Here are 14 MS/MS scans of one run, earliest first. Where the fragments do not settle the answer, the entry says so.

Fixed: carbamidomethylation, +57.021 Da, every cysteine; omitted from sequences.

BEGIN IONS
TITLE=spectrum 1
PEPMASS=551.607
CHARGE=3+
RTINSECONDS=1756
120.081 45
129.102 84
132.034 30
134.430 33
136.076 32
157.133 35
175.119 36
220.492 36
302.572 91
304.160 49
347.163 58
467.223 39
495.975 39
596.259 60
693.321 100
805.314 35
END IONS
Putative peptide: AIKGFVNDNPEYER picked at isotope +1 (confidence 85%)
Mods: none | Protein: 60S acidic ribosomal protein P0 (ASPBRDRAFT_120598, A0A1L9UU18) | Organism: Aspergillus brasiliensis | Order taken from the database: A1-N9
Fragment ions:
- 120.081: immonium F
- 136.076: immonium Y
- 157.133: a2
- 175.119: y1
- 304.160: y2
- 347.163: y5++
- 467.223: y3
- 596.259: y4
- 693.321: y5

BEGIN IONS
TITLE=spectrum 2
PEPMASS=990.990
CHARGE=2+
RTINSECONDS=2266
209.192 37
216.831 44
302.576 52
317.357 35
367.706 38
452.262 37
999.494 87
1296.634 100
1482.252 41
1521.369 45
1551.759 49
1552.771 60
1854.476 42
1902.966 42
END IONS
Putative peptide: AAASQPGTPAEPVPDVTESR picked at isotope +1 (confidence 60%)
Fragment ions:
- 999.494: y9
- 1296.634: y12
- 1551.759: y15
- 1552.771: y15 13C

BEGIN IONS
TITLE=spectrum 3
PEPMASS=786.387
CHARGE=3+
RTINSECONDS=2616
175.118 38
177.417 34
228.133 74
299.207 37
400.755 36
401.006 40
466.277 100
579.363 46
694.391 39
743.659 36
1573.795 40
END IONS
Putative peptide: GVAVVTDKDDGTPDQYDLPPPR picked at isotope +2 (confidence 60%)
Fragment ions:
- 175.118: y1
- 228.133: b3
- 466.277: y4
- 579.363: y5
- 694.391: y6

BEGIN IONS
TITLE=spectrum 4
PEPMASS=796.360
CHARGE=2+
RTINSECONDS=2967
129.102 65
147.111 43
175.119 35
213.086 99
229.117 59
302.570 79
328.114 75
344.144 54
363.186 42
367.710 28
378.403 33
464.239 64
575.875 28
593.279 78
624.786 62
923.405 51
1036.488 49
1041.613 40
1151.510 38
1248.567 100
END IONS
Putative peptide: IDDPDLQW[Oxidation]ETSEK (confidence 75%)
Fragment ions:
- 129.102: y1-H2O
- 147.111: y1
- 213.086: int. DP
- 229.117: b2
- 328.114: int. DDP
- 344.144: b3
- 363.186: y3
- 593.279: y5
- 624.786: y10++
- 923.405: y7
- 1036.488: y8
- 1151.510: y9
- 1248.567: y10

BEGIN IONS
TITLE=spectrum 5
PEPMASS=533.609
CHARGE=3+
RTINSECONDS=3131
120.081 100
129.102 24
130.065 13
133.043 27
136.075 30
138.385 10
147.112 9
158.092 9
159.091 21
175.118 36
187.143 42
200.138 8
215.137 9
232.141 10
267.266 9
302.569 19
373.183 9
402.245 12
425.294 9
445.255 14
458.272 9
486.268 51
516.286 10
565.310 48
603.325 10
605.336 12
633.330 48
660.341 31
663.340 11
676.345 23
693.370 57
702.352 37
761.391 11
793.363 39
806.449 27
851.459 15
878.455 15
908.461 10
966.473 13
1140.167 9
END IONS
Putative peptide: WDKIFFTGSANVGR picked at isotope +1 (confidence 99%)
Mods: none | Protein: Aldehyde dehydrogenase (ASPBRDRAFT_455429, A0A1L9USB8) | Organism: Aspergillus brasiliensis | Order taken from the database: W1-F5, N11-V12
Fragment ions:
- 120.081: immonium F
- 158.092: y1-NH3
- 159.091: immonium W
- 175.118: y1
- 232.141: y2
- 445.255: y4
- 516.286: y5
- 603.325: y6
- 660.341: y7
- 761.391: y8
- 908.461: y9

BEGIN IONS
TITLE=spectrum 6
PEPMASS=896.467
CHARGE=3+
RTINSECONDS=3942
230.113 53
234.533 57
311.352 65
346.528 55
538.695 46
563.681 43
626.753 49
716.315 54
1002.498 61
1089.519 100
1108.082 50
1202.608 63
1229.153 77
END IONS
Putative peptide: TQKDSYVAIDHLILSAAQDSQVQR picked at isotope +1 (confidence 60%)
Fragment ions:
- 230.113: b2
- 1002.498: y9
- 1089.519: y10
- 1202.608: y11
- 1229.153: y22++

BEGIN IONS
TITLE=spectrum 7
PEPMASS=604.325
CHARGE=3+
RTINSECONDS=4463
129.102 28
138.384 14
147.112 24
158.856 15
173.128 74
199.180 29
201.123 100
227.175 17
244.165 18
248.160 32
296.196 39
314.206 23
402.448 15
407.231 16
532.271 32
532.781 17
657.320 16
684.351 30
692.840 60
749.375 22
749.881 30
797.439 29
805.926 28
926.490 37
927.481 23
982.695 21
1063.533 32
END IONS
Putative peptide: unassigned

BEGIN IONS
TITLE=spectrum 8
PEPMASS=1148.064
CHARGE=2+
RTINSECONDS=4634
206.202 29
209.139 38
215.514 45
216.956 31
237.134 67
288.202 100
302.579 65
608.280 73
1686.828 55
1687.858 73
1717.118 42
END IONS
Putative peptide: HVDQQPGQFPEDWLITDIR picked at isotope +1 (confidence 60%)
Fragment ions:
- 209.139: a2
- 237.134: b2
- 288.202: y2
- 608.280: b5
- 1686.828: y14

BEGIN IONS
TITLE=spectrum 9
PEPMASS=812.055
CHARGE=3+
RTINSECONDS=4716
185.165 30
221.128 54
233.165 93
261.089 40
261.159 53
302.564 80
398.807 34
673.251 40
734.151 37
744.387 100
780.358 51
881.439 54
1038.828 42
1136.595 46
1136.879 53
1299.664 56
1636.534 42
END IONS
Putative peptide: IFTFYTTMEGFVDHPEAVNSK picked at isotope +1 (confidence 60%)
Fragment ions:
- 233.165: a2
- 261.159: b2
- 744.387: y7
- 780.358: y14++
- 881.439: y8

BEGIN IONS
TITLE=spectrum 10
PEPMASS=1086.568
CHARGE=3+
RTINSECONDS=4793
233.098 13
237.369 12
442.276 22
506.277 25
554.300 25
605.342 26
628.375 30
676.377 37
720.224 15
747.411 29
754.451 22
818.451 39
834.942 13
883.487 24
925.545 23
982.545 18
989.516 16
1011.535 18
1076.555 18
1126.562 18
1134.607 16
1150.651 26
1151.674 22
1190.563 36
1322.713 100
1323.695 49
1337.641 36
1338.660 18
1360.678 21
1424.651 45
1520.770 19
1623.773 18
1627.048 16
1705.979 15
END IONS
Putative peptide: VTTVARPLSGPAGDPTLAQSFDQEAAAVLM[Oxidation]AR picked at isotope +1 (confidence 90%)
Mods: oxidation on M30 | Protein: Protein transport protein SEC23 (ASPBRDRAFT_118387, A0A1L9UTT4) | Organism: Aspergillus brasiliensis | Order taken from the database: V1-R6, P7-S9, G10-A12, G13-D14, P15-L17, A18-S20, D22-E24, L29-R32
Fragment ions:
- 442.276: y4-CH4SO
- 506.277: y4
- 605.342: y5
- 628.375: b6
- 676.377: y6
- 747.411: y7
- 754.451: y8-CH4SO
- 818.451: y8
- 925.545: b9
- 1150.651: b12
- 1190.563: y11
- 1322.713: b14
- 1337.641: y12
- 1360.678: y13-CH4SO
- 1623.773: y15

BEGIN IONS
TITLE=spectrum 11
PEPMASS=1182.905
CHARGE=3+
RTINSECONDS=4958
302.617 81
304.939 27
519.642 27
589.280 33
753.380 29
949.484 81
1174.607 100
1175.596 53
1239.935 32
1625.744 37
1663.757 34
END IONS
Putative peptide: SESASTEEIVAAFPFHTYFANAPQPVFDATATK picked at isotope +2 (confidence 55%)
Fragment ions:
- 589.280: y6-NH3
- 753.380: y7
- 949.484: y9
- 1174.607: y11

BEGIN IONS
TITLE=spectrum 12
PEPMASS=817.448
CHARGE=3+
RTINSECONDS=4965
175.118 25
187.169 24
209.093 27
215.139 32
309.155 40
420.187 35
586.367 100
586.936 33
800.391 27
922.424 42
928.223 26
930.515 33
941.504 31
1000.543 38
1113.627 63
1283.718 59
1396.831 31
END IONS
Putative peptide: QPGATLEAGDILGILALDDPSRVK picked at isotope +1 (confidence 90%)
Mods: none | Protein: Uncharacterized protein (ASPBRDRAFT_341015, A0A1L9U753) | Organism: Aspergillus brasiliensis | Order taken from the database: Q1-L6, E7-I11, G13-I14, A16-D19, P20-K24
Fragment ions:
- 209.093: b2-NH3
- 215.139: int. TL
- 586.367: y5
- 922.424: b10-H2O
- 941.504: y18++
- 1000.543: y9
- 1113.627: y10
- 1283.718: y12
- 1396.831: y13

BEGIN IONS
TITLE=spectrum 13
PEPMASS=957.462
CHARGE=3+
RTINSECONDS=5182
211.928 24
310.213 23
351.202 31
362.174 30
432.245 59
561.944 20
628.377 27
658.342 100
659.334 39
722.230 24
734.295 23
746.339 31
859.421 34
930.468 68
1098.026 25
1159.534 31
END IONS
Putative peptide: IGM[Oxidation]ADELIPYFSVAWNDPENPAAGFK picked at isotope +2 (confidence 60%)
Fragment ions:
- 351.202: y3
- 746.339: b7
- 859.421: b8
- 930.468: y9
- 1159.534: y11

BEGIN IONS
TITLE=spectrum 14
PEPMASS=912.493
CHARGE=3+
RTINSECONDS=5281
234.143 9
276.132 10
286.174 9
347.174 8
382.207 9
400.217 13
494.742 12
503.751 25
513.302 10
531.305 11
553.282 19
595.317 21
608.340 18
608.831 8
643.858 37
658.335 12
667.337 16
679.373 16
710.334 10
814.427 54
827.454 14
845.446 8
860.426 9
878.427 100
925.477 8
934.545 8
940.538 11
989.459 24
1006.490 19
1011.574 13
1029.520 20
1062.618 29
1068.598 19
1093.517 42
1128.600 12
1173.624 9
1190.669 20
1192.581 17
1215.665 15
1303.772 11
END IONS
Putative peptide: TAINLGSGLIAGFAAALVSQPADTM[Oxidation]LSK picked at isotope +2 (confidence 99%)
Mods: oxidation on M25 | Protein: Uncharacterized protein (ASPBRDRAFT_62951, A0A1L9URQ8) | Organism: Aspergillus brasiliensis | Order taken from the database: T1-I3, G6-L9, A14-L17, P21-A22, T24-L26, S27-K28
Fragment ions:
- 234.143: y2
- 276.132: int. AGF
- 286.174: b3
- 382.207: b4-H2O
- 400.217: b4
- 494.742: y9-H2O++
- 503.751: y9++
- 513.302: b5
- 595.317: y5
- 710.334: y6
- 814.427: y8-CH4SO
- 827.454: b9
- 860.426: y8-H2O
- 878.427: y8
- 940.538: b10
- 989.459: y9-NH3
- 1006.490: y9
- 1011.574: b11
- 1029.520: y10-CH4SO
- 1068.598: b12
- 1093.517: y10
- 1192.581: y11
- 1215.665: b13

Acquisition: Material from Aspergillus brasiliensis CBS 101740 was analysed. The sample: strain: CBS 101740; material: conidia; treatment: untreated control; dose: 0 J/cm2. Proteins were proteolysed with trypsin. Instrument: Q Exactive HF.